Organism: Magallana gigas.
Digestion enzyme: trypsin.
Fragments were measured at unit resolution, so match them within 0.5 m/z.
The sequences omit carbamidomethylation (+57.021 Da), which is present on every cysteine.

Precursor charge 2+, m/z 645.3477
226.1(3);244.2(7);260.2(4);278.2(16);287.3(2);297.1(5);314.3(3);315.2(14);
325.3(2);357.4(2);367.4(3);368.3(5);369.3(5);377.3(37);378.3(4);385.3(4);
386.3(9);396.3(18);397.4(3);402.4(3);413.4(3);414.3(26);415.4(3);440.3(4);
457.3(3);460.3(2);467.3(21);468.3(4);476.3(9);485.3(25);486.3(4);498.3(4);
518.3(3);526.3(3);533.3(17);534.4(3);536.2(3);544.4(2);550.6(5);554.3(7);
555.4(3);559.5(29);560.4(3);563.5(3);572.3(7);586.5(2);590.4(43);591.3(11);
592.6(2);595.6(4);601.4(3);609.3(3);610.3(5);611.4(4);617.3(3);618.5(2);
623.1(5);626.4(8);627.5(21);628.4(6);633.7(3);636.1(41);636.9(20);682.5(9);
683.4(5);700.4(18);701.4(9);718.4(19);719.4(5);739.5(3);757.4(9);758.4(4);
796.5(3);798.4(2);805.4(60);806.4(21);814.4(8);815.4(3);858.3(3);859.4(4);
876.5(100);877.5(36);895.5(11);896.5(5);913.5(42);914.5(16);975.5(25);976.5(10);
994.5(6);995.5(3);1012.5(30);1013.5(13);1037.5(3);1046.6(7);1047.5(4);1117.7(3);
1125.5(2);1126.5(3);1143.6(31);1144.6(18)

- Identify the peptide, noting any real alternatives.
  TAAAVASQGGVVMK 99%

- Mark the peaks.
  278.2 = y2; 377.3 = y3; 476.3 = y4; 533.3 = y5; 590.4 = y6; 718.4 = y7; 805.4 = y8; 876.5 = y9; 975.5 = y10; 1046.6 = y11; 1117.7 = y12; 559.5 = y12++; 244.2 = b3; 315.2 = b4; 414.3 = b5; 485.3 = b6; 700.4 = b8; 757.4 = b9; 814.4 = b10; 913.5 = b11; 1012.5 = b12; 1143.6 = b13; 859.4 = y9-NH3; 226.1 = b3-H2O; 297.1 = b4-H2O; 396.3 = b5-H2O; 467.3 = b6-H2O; 554.3 = b7-H2O; 682.5 = b8-H2O; 739.5 = b9-H2O; 796.5 = b10-H2O; 895.5 = b11-H2O; 994.5 = b12-H2O; 1125.5 = b13-H2O; 1126.5 = b13-NH3; 386.3 = a5; 457.3 = a6; 544.4 = a7; 636.1 = parent-H2O++; 378.3 = y3 M+1; 397.4 = b5-H2O M+1; 415.4 = b5 M+1; 468.3 = b6-H2O M+1; 486.3 = b6 M+1; 534.4 = y5 M+1; 555.4 = b7-H2O M+1; 591.3 = y6 M+1; 719.4 = y7 M+1; 758.4 = b9 M+1; 806.4 = y8 M+1; 815.4 = b10 M+1; 877.5 = y9 M+1; 914.5 = b11 M+1; 976.5 = y10 M+1; 1013.5 = b12 M+1; 1047.5 = y11 M+1; 1144.6 = b13 M+1

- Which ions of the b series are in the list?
  b3, b4, b5, b6, b8, b9, b10, b11, b12 and b13.

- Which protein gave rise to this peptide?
  Sulfide:quinone oxidoreductase, mitochondrial (CGI_10002617, K1QTY5), residues 338 to 351 (shared; other genes: 2).

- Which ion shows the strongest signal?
  At m/z 876.5: y9, corresponding to the last 9 residues (ASQGGVVMK), charge 1+.

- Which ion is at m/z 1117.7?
  The ion y12 accounts for m/z 1117.7: the last 12 residues (AAVASQGGVVMK), charge 1+.